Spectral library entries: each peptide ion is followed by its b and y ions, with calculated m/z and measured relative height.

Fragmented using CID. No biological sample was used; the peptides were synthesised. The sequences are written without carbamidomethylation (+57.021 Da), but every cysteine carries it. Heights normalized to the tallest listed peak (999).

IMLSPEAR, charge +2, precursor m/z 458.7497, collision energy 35
175.119   51 "y1"
236.629   13 "y4^2"
245.132   378 "b2"
246.156   41 "y2"
280.145   2 "y5^2"
336.687   24 "y6^2"
358.216   140 "b3"
375.199   7 "y3"
402.208   98 "y7^2"
445.248   101 "b4"
472.251   206 "y4"
542.301   9 "b5"
559.283   314 "y5"
671.343   30 "b6"
672.367   999 "y6"
742.380   14 "b7"
803.408   42 "y7"

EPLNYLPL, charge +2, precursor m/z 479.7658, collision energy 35
227.103   19 "b2"
229.155   711 "y2"
340.187   57 "b3"
342.239   76 "y3"
454.230   44 "b4"
505.302   17 "y4"
617.293   66 "b5"
619.345   44 "y5"
730.377   999 "b6"
732.429   18 "y6"
827.430   19 "b7"

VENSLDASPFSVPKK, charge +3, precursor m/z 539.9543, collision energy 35
186.634   2 "y3^2"
229.118   561 "b2"
236.168   2 "y4^2"
275.208   9 "y2"
279.684   6 "y5^2"
343.161   74 "b3"
353.218   10 "y6^2"
372.261   170 "y3"
401.745   615 "y7^2"
430.193   92 "b4"
445.261   200 "y8^2"
471.329   53 "y4"
480.779   217 "y9^2"
543.277   8 "b5"
558.361   91 "y5"
594.835   272 "y11^2"
638.351   327 "y12^2"
658.304   91 "b6"
705.429   67 "y6"
729.341   54 "b7"
736.375   12 "b14^2"
759.894   999 "y14^2"
802.482   267 "y7"
816.373   48 "b8"
889.514   46 "y8"
913.426   2 "b9"
960.551   36 "y9"
1060.495   4 "b10"
1075.578   29 "y10"
1147.527   4 "b11"
1188.662   5 "y11"
1246.595   3 "b12"
1275.694   1 "y12"
1343.648   1 "b13"

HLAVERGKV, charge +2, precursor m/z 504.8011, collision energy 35
246.181   5 "y2"
251.150   561 "b2"
303.203   10 "y3"
322.187   52 "b3"
344.211   4 "y6^2"
353.703   9 "b6^2"
379.730   3 "y7^2"
382.214   4 "b7^2"
421.256   45 "b4"
436.272   79 "y8^2"
446.262   459 "b8^2"
459.304   39 "y4"
550.298   25 "b5"
588.346   69 "y5"
687.415   163 "y6"
706.399   15 "b6"
758.452   999 "y7"
763.421   7 "b7"
871.536   154 "y8"
891.516   1 "b8"

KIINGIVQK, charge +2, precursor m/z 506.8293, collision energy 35
147.113   33 "y1"
235.160   2 "b4^2"
242.186   76 "b2"
244.166   37 "y4^2"
275.171   60 "y2"
320.213   17 "b6^2"
329.698   1 "y6^2"
355.270   77 "b3"
369.747   16 "b7^2"
374.240   123 "y3"
386.240   12 "y7^2"
433.777   11 "b8^2"
442.782   23 "y8^2"
469.313   43 "b4"
487.324   67 "y4"
526.335   19 "b5"
544.345   151 "y5"
639.419   127 "b6"
658.388   340 "y6"
738.487   190 "b7"
771.472   999 "y7"
866.546   190 "b8"
884.556   576 "y8"

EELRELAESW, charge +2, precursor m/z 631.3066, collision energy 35
205.097   299 "y1"
259.092   33 "b2"
292.129   999 "y2"
372.177   12 "b3"
421.172   200 "y3"
421.224   200 "b7^2"
445.722   15 "y7^2"
485.746   46 "b8^2"
492.209   317 "y4"
502.264   16 "y8^2"
528.278   97 "b4"
529.262   275 "b9^2"
605.293   53 "y5"
657.320   58 "b5"
734.336   54 "y6"
770.404   342 "b6"
841.441   369 "b7"
890.437   54 "y7"
970.484   952 "b8"
1003.521   70 "y8"
1057.516   493 "b9"
1132.563   10 "y9"

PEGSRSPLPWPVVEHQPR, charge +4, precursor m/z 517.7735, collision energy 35
175.119   20 "y1"
179.768   2 "y4^3"
227.103   114 "b2"
255.805   61 "y6^3"
264.132   12 "b5^2"
269.148   119 "y4^2"
272.172   85 "y2"
284.124   128 "b3"
307.648   28 "b6^2"
321.179   13 "y8^3"
333.670   21 "y5^2"
356.175   61 "b7^2"
371.156   20 "b4"
383.204   106 "y6^2"
383.205   106 "y9^3"
400.230   139 "y3"
412.717   327 "b8^2"
415.556   200 "y10^3"
432.738   43 "y7^2"
453.251   13 "y11^3"
461.243   145 "b9^2"
481.264   575 "y8^2"
485.602   38 "y12^3"
527.257   22 "b5"
537.289   214 "y4"
554.283   410 "b10^2"
556.955   79 "b15^3"
566.646   34 "y14^3"
574.304   86 "y9^2"
595.657   28 "y15^3"
599.641   85 "b16^3"
602.809   153 "b11^2"
614.664   999 "y16^3"
622.830   560 "y10^2"
631.992   26 "b17^3"
652.343   324 "b12^2"
657.678   547 "y17^3"
666.332   233 "y5"
679.372   20 "y11^2"
701.878   82 "b13^2"
711.342   38 "b7"
727.899   91 "y12^2"
765.400   257 "y6"
766.399   172 "b14^2"
771.415   12 "y13^2"
824.426   222 "b8"
834.928   16 "b15^2"
849.465   4 "y14^2"
864.469   54 "y7"
892.981   1 "y15^2"
898.958   5 "b16^2"
921.479   5 "b9"
921.492   5 "y16^2"
947.484   1 "b17^2"
961.521   156 "y8"
1107.558   41 "b10"
1147.601   8 "y9"
1244.653   1 "y10"
1303.679   1 "b12"
1357.738   1 "y11"
1531.790   1 "b14"

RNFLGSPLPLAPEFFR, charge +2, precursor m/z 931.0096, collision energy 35
271.151   4 "b2"
322.187   9 "y2"
418.220   14 "b3"
443.251   10 "b8^2"
469.256   201 "y3"
491.777   9 "b9^2"
531.304   34 "b4"
545.308   6 "y9^2"
548.319   11 "b10^2"
583.838   8 "b11^2"
588.325   27 "b5"
598.298   18 "y4"
632.364   12 "b12^2"
637.351   10 "y11^2"
665.861   18 "y12^2"
675.357   76 "b6"
695.351   176 "y5"
722.403   19 "y13^2"
766.388   104 "y6"
770.420   11 "b14^2"
772.410   28 "b7"
795.938   999 "y14^2"
852.959   28 "y15^2"
879.472   39 "y7"
885.494   222 "b8"
976.525   162 "y8"
982.547   19 "b9"
1089.609   19 "y9"
1095.631   108 "b10"
1166.668   344 "b11"
1186.662   214 "y10"
1263.721   11 "b12"
1273.694   60 "y11"
1330.715   98 "y12"
1392.763   248 "b13"
1443.799   36 "y13"
1539.832   30 "b14"
1590.868   53 "y14"
1686.900   78 "b15"
1704.911   91 "y15"

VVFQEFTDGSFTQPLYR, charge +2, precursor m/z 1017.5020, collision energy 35
338.182   35 "y2"
346.213   5 "b3"
451.266   10 "y3"
474.271   10 "b4"
506.267   3 "y8^2"
548.319   999 "y4"
592.291   1 "y10^2"
603.314   42 "b5"
676.378   178 "y5"
716.349   5 "y12^2"
750.382   42 "b6"
777.425   212 "y6"
780.870   5 "y13^2"
844.899   31 "y14^2"
851.430   32 "b7"
924.494   180 "y7"
966.457   106 "b8"
1011.526   38 "y8"
1023.478   8 "b9"
1068.547   177 "y9"
1110.510   74 "b10"
1183.574   114 "y10"
1257.579   49 "b11"
1284.622   119 "y11"
1358.626   73 "b12"
1431.690   92 "y12"
1486.685   318 "b13"
1560.733   39 "y13"
1583.738   3 "b14"
1688.792   11 "y14"
1696.822   22 "b15"
1835.860   3 "y15"
1859.885   22 "b16"